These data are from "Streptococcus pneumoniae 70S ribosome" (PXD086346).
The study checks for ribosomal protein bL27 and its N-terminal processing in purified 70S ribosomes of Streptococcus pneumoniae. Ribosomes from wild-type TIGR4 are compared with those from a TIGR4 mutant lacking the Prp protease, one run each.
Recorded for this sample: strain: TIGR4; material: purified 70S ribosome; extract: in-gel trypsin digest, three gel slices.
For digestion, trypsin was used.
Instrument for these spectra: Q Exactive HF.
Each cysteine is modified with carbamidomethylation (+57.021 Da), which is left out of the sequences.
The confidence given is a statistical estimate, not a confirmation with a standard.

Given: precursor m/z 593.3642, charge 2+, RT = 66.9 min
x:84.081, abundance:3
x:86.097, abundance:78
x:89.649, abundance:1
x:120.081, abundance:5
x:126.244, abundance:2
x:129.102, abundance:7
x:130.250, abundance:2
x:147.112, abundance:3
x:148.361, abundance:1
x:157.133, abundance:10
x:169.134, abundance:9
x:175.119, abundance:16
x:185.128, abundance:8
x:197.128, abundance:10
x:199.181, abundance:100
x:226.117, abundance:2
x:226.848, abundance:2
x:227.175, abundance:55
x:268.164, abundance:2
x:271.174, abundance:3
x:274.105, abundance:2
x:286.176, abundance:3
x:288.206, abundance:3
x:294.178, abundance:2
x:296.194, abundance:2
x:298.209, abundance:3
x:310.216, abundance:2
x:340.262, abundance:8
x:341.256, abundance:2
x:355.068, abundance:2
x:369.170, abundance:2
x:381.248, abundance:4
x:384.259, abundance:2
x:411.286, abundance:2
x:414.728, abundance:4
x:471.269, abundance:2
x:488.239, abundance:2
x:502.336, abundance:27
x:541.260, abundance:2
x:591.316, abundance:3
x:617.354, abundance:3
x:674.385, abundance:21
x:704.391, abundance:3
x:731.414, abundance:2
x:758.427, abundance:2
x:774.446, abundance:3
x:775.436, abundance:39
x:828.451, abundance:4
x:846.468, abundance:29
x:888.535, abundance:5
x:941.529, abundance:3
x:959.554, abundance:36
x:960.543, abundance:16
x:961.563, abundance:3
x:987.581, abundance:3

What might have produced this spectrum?
LILATGDTLIR
Reliability: 0.99

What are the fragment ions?
immonium L/I	86.097
int LA-28	157.133
y1	175.119
int LA	185.128
a2	199.181
b2	227.175
int LAT-18	268.164
y2-17	271.174
int TGD	274.105
int LAT	286.176
y2	288.206
b3	340.262
y3-17	384.259
y8-18(2+)	414.728
y9-18(2+)	471.269
y4	502.336
y5	617.354
y6	674.385
y7	775.436
y8-18	828.451
y8	846.468
y9	959.554

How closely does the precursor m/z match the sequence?
The deviation from the calculated m/z of 593.3637 is +0.8 ppm.

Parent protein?
Cd(2+)-exporting ATPase (SP_2101, A0A0H2US09), residues 533 to 543.

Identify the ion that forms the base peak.
It is a2 at m/z 199.181: the first 2 residues (LI), charge 1+, minus CO.

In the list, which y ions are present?
y1, y2, y4, y5, y6, y7, y8 and y9.